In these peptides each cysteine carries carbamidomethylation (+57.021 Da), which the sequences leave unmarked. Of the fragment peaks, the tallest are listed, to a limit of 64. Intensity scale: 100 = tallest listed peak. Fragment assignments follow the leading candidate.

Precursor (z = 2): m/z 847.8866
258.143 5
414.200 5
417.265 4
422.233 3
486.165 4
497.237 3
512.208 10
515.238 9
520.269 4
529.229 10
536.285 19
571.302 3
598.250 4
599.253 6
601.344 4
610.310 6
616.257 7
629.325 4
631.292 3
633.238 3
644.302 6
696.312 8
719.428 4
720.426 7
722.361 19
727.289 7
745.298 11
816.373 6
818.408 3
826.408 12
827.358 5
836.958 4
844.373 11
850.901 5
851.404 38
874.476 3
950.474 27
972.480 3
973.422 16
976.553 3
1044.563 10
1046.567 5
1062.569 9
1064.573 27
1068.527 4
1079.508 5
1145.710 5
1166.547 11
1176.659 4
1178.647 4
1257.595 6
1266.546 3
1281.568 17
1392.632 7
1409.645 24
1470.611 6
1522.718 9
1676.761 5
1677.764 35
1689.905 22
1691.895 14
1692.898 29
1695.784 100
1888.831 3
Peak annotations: y3 +FQK 422.233 | y4 +N 536.285 | y5 +W 722.361 | y6 +E 851.404 | y7 +V 950.474 | y8 +E 1079.508 | y9 +S 1166.547 | y10 +D 1281.568 | y11 +Q 1409.645 | y12 +L 1522.718 | b4 414.200 | b5 +D 529.229 | b6 +S 616.257 | b7 +E 745.298 | b8 +V 844.373 | b9 +E 973.422 | y11-NH3 1392.632 | y11-H2O++ 696.312 | b5-NH3 512.208 | b6-H2O 598.250 | b7-H2O 727.289 | b8-NH3 827.358 | a3 258.143 | a8 816.373
What it could be:
#1 N(+0.98)GLQDSEVEWNFQK | confident, 98%
PTMs: deamidation on N1 | Elemental formula: C74H107N19O27 | Mass error: +0.2 ppm | Explained intensity: 42% | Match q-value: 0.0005 | Order not shown by the fragments: N1-G2, F12-K14

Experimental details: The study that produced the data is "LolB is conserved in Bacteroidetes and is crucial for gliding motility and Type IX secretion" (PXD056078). Biological source: Flavobacterium johnsoniae. The peptides result from digestion with trypsin. The instrument was timsTOF Pro.